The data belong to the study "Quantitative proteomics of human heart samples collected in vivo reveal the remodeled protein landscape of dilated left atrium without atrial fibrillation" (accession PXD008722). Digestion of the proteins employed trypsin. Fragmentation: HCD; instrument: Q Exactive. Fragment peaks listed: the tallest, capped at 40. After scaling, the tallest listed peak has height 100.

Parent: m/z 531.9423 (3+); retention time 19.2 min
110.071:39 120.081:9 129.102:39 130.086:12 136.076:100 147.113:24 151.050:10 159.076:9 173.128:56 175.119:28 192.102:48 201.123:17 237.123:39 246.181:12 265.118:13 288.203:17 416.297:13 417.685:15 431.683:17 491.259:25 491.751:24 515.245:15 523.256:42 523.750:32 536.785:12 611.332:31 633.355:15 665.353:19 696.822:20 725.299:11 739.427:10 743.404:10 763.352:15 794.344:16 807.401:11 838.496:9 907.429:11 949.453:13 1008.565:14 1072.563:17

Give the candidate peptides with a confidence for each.
YTSAVSM(+15.99)VKPHMVK (confidence 99%)

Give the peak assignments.
136.076 is Imm-Y, 237.123 is a2, 110.071 is Imm-H, 129.102 is y1-H2O, 611.332 is y5, 147.113 is y1, 665.353 is y12++, 1072.563 is y9, 633.355 is y12-CH4SO++, 1008.565 is y9-CH4SO, 265.118 is b2, 246.181 is y2, 130.086 is y1-NH3, 536.785 is y9++, 739.427 is y6, 838.496 is y7

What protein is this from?
Coenzyme Q-binding protein COQ10 homolog A, mitochondrial (COQ10A, Q96MF6), residues 145 to 158.

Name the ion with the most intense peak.
The peak at m/z 136.076 is assigned to Imm-Y, which represents the immonium ion of tyrosine.